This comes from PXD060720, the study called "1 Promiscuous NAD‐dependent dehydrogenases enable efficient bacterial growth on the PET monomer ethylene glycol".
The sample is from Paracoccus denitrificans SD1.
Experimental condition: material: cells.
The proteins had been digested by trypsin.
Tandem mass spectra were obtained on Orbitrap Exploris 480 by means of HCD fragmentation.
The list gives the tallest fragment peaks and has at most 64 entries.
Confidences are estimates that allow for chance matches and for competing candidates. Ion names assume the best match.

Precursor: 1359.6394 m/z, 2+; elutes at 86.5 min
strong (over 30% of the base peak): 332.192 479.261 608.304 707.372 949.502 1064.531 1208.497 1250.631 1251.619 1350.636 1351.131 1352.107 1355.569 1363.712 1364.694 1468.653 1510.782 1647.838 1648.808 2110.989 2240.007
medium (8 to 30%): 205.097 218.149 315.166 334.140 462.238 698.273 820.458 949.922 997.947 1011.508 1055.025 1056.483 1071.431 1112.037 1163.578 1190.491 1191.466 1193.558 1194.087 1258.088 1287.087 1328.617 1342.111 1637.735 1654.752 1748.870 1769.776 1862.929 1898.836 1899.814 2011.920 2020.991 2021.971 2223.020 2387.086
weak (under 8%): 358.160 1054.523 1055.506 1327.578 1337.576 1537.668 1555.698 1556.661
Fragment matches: parent-NH3++ 1351.131, y4 479.261, y5 608.304, y3 332.192, y11 1250.631, y13 1510.782, y6 707.372, y12 1363.712, b11 1208.497, b12 1355.569, b13 1468.653, b20 2240.007, parent-H2O++ 1350.636, y9 1064.531, b19 2110.989, y14 1647.838, y8 949.502, b18 2011.920, y2 218.149, y15 1748.870, b16 1769.776, b2 205.097, b3 334.140, b15 1654.752, y16 1862.929, y7 820.458, y3-NH3 315.166, b21 2387.086, b17 1898.836, y19++ M+1 1055.025, b11-H2O 1190.491, b15-NH3 1637.735, y4-NH3 462.238, y18 2020.991, b11-NH3 1191.466, b17++ 949.922, b18-NH3++ 997.947, b6 698.273, b10 1071.431, b14 1555.698, a12 1327.578, y19++ 1054.523, b14-H2O 1537.668, int DEI 358.160
Peptide: GFEYNSGTNTHFLSVDEIVEFNAK
Confidence in the match: confident
Elemental formula: C122H176N30O41 | Precursor error: +1.2 ppm | Share of listed intensity explained: 78% | Backbone bonds with an ion: 19 of 23 | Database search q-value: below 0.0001 | Source protein: Polysaccharide biosynthesis protein CapD (Pden_0093, A1AY66) | Organism: Paracoccus denitrificans | Order not fixed by the main ion series: G1-F2, Y4-N5, G7-T8, A23-K24